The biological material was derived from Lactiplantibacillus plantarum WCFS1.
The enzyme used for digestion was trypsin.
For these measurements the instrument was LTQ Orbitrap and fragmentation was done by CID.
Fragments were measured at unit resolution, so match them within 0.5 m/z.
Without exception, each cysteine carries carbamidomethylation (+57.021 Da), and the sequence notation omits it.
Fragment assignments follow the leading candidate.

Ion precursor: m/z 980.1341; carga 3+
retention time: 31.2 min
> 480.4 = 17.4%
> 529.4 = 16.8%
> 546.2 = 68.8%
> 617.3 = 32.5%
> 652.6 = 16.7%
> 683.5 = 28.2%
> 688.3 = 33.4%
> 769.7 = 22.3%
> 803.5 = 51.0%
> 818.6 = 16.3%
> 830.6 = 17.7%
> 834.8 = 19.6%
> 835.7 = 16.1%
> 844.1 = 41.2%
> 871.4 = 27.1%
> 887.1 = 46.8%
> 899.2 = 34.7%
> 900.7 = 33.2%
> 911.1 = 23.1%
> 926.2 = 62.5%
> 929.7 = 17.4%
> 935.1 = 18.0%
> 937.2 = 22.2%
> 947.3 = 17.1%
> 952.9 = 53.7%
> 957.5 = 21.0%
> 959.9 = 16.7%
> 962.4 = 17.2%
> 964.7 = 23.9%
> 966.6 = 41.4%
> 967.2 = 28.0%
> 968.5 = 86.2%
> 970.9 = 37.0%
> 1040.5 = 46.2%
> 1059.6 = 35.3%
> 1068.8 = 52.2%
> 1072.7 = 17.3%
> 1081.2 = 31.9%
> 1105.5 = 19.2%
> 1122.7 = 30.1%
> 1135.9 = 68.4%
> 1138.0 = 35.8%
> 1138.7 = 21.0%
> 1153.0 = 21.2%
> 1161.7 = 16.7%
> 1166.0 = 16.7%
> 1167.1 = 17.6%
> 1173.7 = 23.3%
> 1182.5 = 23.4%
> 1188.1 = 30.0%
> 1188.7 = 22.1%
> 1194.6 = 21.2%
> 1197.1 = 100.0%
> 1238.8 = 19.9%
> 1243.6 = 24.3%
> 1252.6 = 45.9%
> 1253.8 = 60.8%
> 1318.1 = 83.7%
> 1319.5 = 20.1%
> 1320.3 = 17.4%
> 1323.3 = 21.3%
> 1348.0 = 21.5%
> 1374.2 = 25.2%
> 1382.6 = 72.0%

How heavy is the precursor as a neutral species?
Mass (neutral) 2937.380 Da, computed as (m/z − 1.00728) × 3.

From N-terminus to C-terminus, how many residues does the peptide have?
It has 26 residues.

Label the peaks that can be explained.
y4 = 546.2, y5 = 617.3, y6 = 688.3, y7 = 803.5, y8 = 966.6, y9 = 1081.2, y12^2+ = 683.5, y16^2+ = 887.1, y20^3+ = 769.7, y21^2+ = 1182.5, y22^2+ = 1238.8, b17^2+ = 929.7, b19^2+ = 1068.8, b21^2+ = 1161.7, b22^2+ = 1197.1, b24^2+ = 1318.1, b25^2+ = 1382.6, y15-H2O^2+ or b15-H2O^2+ = 834.8, b15^2+ or y15^2+ = 844.1, y11 or b11 = 1252.6

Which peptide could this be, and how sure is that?
NGQYIGKYQLSASYLNGDYS(fo)AANQER [0.90]

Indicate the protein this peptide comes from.
Extracellular transglycosylase (lp_0304, F9UTQ8), residues 161 to 186.